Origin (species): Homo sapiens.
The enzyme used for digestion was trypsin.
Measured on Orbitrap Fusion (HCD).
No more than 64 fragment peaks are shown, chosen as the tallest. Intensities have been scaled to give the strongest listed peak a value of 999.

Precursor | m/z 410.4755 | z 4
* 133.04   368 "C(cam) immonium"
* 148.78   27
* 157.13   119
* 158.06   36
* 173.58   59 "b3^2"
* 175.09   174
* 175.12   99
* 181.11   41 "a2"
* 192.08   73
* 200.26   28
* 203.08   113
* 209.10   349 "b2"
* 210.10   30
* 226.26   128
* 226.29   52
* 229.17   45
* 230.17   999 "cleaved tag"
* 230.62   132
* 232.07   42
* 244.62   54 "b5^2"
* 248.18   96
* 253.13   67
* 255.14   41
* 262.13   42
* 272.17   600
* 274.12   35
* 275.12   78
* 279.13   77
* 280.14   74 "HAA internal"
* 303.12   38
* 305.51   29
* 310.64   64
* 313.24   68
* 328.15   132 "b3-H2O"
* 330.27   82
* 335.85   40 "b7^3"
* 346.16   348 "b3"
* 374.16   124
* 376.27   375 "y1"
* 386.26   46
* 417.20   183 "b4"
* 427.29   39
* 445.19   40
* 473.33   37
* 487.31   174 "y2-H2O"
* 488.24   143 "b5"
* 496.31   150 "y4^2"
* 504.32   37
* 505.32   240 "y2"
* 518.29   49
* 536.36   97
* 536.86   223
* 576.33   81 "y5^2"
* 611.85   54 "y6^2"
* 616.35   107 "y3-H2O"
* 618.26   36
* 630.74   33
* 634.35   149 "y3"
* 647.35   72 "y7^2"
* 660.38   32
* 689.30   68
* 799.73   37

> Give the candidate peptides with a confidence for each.
AHHAAC(cam)K(tmt)EEK(tmt) (0.99)

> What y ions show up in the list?
y1, y2, y3, y4, y5, y6 and y7.